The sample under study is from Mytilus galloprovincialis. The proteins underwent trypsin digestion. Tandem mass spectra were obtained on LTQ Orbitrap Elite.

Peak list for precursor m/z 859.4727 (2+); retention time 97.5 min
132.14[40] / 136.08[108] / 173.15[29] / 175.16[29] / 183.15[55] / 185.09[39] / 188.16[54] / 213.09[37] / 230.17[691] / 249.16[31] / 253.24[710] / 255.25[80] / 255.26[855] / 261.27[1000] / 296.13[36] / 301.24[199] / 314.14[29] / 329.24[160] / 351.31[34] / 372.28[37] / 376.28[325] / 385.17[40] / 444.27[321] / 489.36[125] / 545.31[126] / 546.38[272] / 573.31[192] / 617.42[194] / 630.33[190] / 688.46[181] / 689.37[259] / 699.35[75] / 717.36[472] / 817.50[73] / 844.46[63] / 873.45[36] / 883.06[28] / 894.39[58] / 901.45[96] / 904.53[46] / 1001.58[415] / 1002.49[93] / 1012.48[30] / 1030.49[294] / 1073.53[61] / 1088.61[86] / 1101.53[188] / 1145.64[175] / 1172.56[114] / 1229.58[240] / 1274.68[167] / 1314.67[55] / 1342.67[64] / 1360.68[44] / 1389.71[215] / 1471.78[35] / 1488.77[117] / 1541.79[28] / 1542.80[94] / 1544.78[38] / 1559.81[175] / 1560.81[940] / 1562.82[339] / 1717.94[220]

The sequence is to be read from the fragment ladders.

Precursor (2+) at m/z 859.4727: neutral mass 1716.931 Da.

y series | from C-terminus | start H2O + H+ (19.018):
y1 376.28: +357.26 = K(+229.16)
y2 489.36: +113.08 = L/I
y3 546.38: +57.02 = G
y4 617.42: +71.04 = A
y5 688.46: +71.04 = A
y6 817.50: +129.04 = E
y7 904.53: +87.03 = S
y8 1001.58: +97.05 = P
y9 1088.61: +87.03 = S
y10 1145.64: +57.03 = G
y11 1274.68: +129.04 = E
y12 1389.71: +115.03 = D
What is left from the last y ion to MH+: 328.23 = V with the terminal +229.16

b series | from N-terminus | start H+ (1.007):
b1 329.24: +328.23 = V with the terminal +229.16
b2 444.27: +115.03 = D
b3 573.31: +129.04 = E
b4 630.33: +57.02 = G
b5 717.36: +87.03 = S
b7 901.45: +184.09 = possibly P + S
b8 1030.49: +129.04 = E
b9 1101.53: +71.04 = A
b10 1172.56: +71.03 = A
b11 1229.58: +57.02 = G
b12 1342.67: +113.09 = L/I
MH+ - H2O - last b ion: 357.26 = K(+229.16)

The matched peptide reads [+229.1629]-VDEGSPSEAAGLK[+229.1629] and has a calculated mass of 1716.930 Da. The steps do not tell L from I, so the letters chosen there are not shown by the ladders.

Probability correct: 0.99
Ions assigned:
| m/z | ion |
|---|---|
| 230.17 | intact tag |
| 717.36 | b5 |
| 1001.58 | y8 |
| 376.28 | y1 |
| 444.27 | b2 |
| 1030.49 | b8 |
| 546.38 | y3 |
| 689.37 | a5 |
| 1229.58 | b11 |
| 1717.94 | parent |
| 1389.71 | y12 |
| 301.24 | a1 |
| 617.42 | y4 |
| 573.31 | b3 |
| 630.33 | b4 |
| 1101.53 | b9 |
| 688.46 | y5 |
| 1145.64 | y10 |
| 1274.68 | y11 |
| 329.24 | b1 |
| 545.31 | a3 |
| 489.36 | y2 |
| 1172.56 | b10 |
| 901.45 | b7 |
| 1002.49 | a8 |
| 1088.61 | y9 |
| 699.35 | b5-H2O |
| 817.50 | y6 |
| 1342.67 | b12 |
| 1073.53 | a9 |
| 904.53 | y7 |
| 385.17 | internal PSEA |
| 185.09 | internal SP |
| 873.45 | a7 |
| 296.13 | internal PSE-H2O |
| 1012.48 | b8-H2O |
| 314.14 | internal PSE |